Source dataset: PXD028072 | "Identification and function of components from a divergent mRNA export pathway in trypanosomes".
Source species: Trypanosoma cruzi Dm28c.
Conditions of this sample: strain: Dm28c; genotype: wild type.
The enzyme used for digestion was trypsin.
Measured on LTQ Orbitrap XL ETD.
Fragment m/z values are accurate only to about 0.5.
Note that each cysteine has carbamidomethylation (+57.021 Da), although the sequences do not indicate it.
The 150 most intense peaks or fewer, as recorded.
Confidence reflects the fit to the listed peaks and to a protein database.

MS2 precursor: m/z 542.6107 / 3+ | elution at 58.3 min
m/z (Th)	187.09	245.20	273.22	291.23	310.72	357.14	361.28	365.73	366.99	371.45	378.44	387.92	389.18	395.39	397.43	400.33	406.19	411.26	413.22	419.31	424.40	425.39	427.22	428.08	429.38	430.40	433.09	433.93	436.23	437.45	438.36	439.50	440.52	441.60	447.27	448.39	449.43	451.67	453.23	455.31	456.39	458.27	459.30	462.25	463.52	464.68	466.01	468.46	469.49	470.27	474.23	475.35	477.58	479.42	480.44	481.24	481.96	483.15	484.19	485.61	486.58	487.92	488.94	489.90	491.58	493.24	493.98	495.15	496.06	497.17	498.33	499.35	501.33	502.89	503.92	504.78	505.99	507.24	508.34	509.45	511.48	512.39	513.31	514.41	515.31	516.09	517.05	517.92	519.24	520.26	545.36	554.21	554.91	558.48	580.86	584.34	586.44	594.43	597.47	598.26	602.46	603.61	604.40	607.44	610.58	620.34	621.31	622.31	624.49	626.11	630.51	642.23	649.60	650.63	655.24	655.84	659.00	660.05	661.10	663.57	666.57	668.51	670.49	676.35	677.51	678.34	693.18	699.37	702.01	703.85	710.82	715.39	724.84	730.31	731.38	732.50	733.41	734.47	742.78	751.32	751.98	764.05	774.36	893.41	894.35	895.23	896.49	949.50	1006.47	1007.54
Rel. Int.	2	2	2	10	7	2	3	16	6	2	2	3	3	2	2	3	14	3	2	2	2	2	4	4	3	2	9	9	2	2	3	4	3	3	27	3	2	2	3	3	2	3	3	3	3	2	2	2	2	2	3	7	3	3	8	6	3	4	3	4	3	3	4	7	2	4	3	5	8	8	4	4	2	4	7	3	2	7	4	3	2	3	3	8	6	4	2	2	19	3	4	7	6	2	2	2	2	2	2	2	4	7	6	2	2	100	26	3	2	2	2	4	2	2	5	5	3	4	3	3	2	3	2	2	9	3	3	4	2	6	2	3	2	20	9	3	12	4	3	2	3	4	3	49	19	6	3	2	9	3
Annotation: y3 +GSK 291.23; y4 +D 406.19; y5 +L 519.24; y6 +T 620.34; y7 +I 733.41; y8 +Y 896.49; y12++ 677.51; b6 730.31; b6++ 365.73; b7 +Y 893.41; b7++ 447.27; b8 +I 1006.47; a2 245.20; y5 isotope 520.26; y6 isotope 621.31; b6 isotope 731.38; y7 isotope 734.47; b7 isotope 894.35; b8 isotope 1007.54
Top candidate: [Delta:H(2)C(2)]-VFREGDYITLDGSK
How sure: likely, 65%
Close rivals: none
Observed mass: 1624.810 Da